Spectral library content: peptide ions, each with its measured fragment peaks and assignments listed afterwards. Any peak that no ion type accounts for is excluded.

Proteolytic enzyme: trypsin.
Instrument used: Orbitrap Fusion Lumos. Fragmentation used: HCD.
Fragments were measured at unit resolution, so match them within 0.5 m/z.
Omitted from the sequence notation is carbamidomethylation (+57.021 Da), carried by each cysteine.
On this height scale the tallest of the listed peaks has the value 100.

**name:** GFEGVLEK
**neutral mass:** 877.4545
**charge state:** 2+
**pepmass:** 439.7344
177.1 100.0 [a2]
674.5 62.3 [y6]
545.4 41.1 [y5]
675.4 23.5 [y6 M+1]
389.2 21.5 [y3]
656.4 19.3 [y6-H2O]
205.1 17.4 [b2]
276.2 15.8 [y2]
546.3 14.2 [y5 M+1]
258.2 12.6 [y2-H2O]
488.3 4.0 [y4]
371.3 3.7 [y3-H2O]
187.1 3.7 [b2-H2O]
390.2 3.1 [y3 M+1]
528.3 2.5 [y5-NH3]
END
Conf.: 0.99

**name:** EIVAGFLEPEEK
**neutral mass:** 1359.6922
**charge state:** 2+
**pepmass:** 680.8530
502.3 100.0 [y4]
948.5 62.4 [y8]
215.2 60.4 [a2]
1019.6 57.6 [y9]
243.1 39.9 [b2]
1118.6 33.0 [y10]
1020.5 30.5 [y9 M+1]
744.4 28.6 [y6]
949.5 28.0 [y8 M+1]
1119.6 21.2 [y10 M+1]
891.6 19.4 [y7]
503.2 18.9 [y4 M+1]
324.3 17.2 [b3-H2O]
631.4 16.3 [y5]
613.3 14.0 [y5-H2O]
276.2 13.1 [y2]
342.3 12.6 [b3]
452.3 10.7 [b5-H2O]
745.4 10.2 [y6 M+1]
225.1 9.1 [b2-H2O]
892.5 6.0 [y7 M+1]
484.3 5.9 [y4-H2O]
395.3 5.8 [b4-H2O]
388.2 5.4 [y3-NH3]
258.1 5.0 [y2-H2O]
END
Conf.: 0.99

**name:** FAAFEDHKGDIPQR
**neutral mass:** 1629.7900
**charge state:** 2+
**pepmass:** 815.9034
513.4 100.0 [y4]
685.5 72.2 [y6]
950.5 57.0 [y8]
400.3 52.2 [y3]
813.6 49.1 [y7]
807.2 48.7 [prec-H2O++]
706.8 46.9 [y12++]
1118.6 41.2 [b10]
475.9 39.3 [y8++]
671.6 35.4 [y11++]
219.1 32.0 [b2]
1065.6 28.6 [y9]
290.1 28.5 [b3]
1194.7 28.2 [y10]
742.6 26.1 [y13++]
686.4 24.1 [y6 M+1]
514.4 23.6 [y4 M+1]
946.5 23.6 [b8]
1066.5 22.8 [y9 M+1]
951.5 21.8 [y8 M+1]
818.3 20.0 [b7]
1231.6 16.7 [b11]
533.5 14.1 [y9++]
1195.7 13.9 [y10 M+1]
END
Conf.: 0.99